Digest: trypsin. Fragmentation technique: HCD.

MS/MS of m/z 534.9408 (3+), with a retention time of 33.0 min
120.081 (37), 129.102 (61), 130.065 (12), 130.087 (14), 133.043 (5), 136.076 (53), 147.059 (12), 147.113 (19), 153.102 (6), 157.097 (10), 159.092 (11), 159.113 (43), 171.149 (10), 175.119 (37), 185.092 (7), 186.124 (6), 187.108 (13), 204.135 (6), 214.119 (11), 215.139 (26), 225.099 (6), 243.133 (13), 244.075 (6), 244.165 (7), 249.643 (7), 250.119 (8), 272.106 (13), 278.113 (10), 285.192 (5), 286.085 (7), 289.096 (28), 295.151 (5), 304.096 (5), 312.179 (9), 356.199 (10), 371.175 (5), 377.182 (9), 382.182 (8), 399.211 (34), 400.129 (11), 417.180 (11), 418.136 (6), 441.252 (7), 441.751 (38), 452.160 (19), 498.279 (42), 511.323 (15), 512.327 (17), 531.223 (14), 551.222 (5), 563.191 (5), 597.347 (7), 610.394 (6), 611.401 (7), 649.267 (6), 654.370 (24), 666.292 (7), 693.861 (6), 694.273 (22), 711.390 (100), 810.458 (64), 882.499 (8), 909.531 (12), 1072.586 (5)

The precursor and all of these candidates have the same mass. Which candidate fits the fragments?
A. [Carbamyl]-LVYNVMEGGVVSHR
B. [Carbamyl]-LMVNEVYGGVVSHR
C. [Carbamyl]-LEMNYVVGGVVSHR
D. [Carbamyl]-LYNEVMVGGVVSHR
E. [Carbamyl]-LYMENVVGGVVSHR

Best fit: C
The b and y ion matches total 10 for A, 10 for B, 15 for C, 11 for D and 13 for E.

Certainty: 99%
Marked peaks: a1 (129.10) | Imm-Y (136.08) | b1 (157.10) | internal VS-28 (159.11) | y1 (175.12) | internal VS (187.11) | internal VGG (214.12) | internal SH (225.10) | y4^2 (249.64) | internal NY-28 (250.12) | internal NY (278.11) | y2-17 (295.15) | y2 (312.18) | y7^2 (356.20) | internal NYV (377.18) | y3-17 (382.18) | y3 (399.21) | b3 (417.18) | y4 (498.28) | b4 (531.22) | y5 (597.35) | y6 (654.37) | y7 (711.39) | y8 (810.46) | y9 (909.53) | y10 (1072.59)